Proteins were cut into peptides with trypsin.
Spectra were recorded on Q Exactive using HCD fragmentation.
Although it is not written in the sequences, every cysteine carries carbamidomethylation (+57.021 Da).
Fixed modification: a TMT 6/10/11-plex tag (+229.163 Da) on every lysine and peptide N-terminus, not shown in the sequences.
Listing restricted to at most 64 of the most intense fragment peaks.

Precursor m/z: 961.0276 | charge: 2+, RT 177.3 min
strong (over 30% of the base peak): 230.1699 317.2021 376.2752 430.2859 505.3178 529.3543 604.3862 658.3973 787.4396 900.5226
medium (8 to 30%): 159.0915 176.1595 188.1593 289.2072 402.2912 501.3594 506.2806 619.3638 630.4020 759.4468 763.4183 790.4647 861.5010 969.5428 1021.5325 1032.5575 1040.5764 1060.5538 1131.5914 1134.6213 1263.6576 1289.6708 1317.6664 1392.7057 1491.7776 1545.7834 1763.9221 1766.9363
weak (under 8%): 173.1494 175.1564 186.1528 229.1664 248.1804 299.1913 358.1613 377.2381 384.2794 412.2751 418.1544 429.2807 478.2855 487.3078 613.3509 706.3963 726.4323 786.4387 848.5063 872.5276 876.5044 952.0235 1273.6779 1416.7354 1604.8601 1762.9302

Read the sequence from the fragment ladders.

Precursor neutral mass is 1920.041 Da (m/z 961.0276, charge state 2+).

We read the y series from the C-terminus, starting from water plus a proton (19.018):
y1 376.2752: +357.2574 = K(+229.16)
y2 505.3178: +129.0426 = E
y3 604.3862: +99.0684 = V
y4 790.4647: +186.0785 = W
y5 861.5010: +71.0363 = A
y6 1021.5325: +160.0315 = C(+57.02)
y7 1134.6213: +113.0888 = L/I
y8 1263.6576: +129.0363 = E
y9 1392.7057: +129.0481 = E
y10 1491.7776: +99.0719 = V
y11 1604.8601: +113.0825 = L/I
From the final y ion to the whole peptide (MH+): 316.19 = S with the terminal +229.16

b ions, from the N-terminus, starting at a proton (1.007):
b1 317.2021: +316.1948 = S with the terminal +229.16
b2 430.2859: +113.0838 = L/I
b3 529.3543: +99.0684 = V
b4 658.3973: +129.0430 = E
b5 787.4396: +129.0423 = E
b6 900.5226: +113.0830 = L/I
b7 1060.5538: +160.0312 = C(+57.02)
b8 1131.5914: +71.0376 = A
b9 1317.6664: +186.0750 = W
b10 1416.7354: +99.0690 = V
b11 1545.7834: +129.0480 = E
How far from the last b ion to MH+ minus water? 357.25 = K(+229.16)

With a calculated mass of 1920.043 Da, SIVEELCAWVEK is the matched peptide. Caveat: nothing in these steps tells L from I.

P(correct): 0.99
Interpreted peaks:
159.09  immonium W
230.17  whole tag
289.21  a1
317.20  b1
358.16  int VEE
376.28  y1
402.29  a2
412.28  b2-H2O
418.15  int CAW
430.29  b2
487.31  y2-H2O
501.36  a3
505.32  y2
529.35  b3
604.39  y3
630.40  a4
658.40  b4
759.45  a5
787.44  b5
790.46  y4
861.50  y5
872.53  a6
900.52  b6
952.02  prec-H2O++
1021.53  y6
1032.56  a7
1060.55  b7
1131.59  b8
1134.62  y7
1263.66  y8
1289.67  a9
1317.67  b9
1392.71  y9
1416.74  b10
1491.78  y10
1545.78  b11
1604.86  y11